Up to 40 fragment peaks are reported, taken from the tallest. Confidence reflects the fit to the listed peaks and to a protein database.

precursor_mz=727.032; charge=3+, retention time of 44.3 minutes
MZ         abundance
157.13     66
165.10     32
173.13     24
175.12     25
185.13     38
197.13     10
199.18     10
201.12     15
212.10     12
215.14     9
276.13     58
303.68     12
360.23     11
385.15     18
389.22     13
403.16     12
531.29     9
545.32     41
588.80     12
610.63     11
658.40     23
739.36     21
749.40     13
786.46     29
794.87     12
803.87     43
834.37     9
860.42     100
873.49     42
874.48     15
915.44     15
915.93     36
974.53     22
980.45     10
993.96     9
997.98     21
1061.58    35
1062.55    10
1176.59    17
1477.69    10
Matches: {"AIFQLEN(-17.03)GFDSTSGALGQGKR": "favoured, 70%", "something else": "outside chance, 30%"}
Assigned peaks:
| m/z | ion |
|---|---|
| 175.12 | y1 |
| 360.23 | y3 |
| 545.32 | y5 |
| 658.40 | y6 |
| 786.46 | y8 |
| 873.49 | y9 |
| 974.53 | y10 |
| 1061.58 | y11 |
| 531.29 | y11^2+ |
| 1176.59 | y12 |
| 588.80 | y12^2+ |
| 1477.69 | y15 |
| 739.36 | y15^2+ |
| 803.87 | y16^2+ |
| 860.42 | y17^2+ |
| 997.98 | y19^2+ |
| 185.13 | b2 |
| 794.87 | y16-H2O^2+ |
| 915.44 | y18-H2O^2+ |
| 915.93 | y18-NH3^2+ |
| 993.96 | b20-H2O^2+ |
| 157.13 | a2 |
| 276.13 | int. FQ |
| 389.22 | int. IFQ |

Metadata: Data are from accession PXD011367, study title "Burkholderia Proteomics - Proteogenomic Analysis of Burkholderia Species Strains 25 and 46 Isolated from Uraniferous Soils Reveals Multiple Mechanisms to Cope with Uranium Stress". In terms of species, the sample is from Burkholderia sp. H5.7(2011). Sample conditions: strain: SRS-46; genome: SAMN08567954; material: cells; treatment: uranyl nitrate; dose: 1000 µM uranium; time: 1 day; medium: 4 M medium with 0.04% yeast extract. Cleaved with trypsin. What were the spectra measured on? Q Exactive.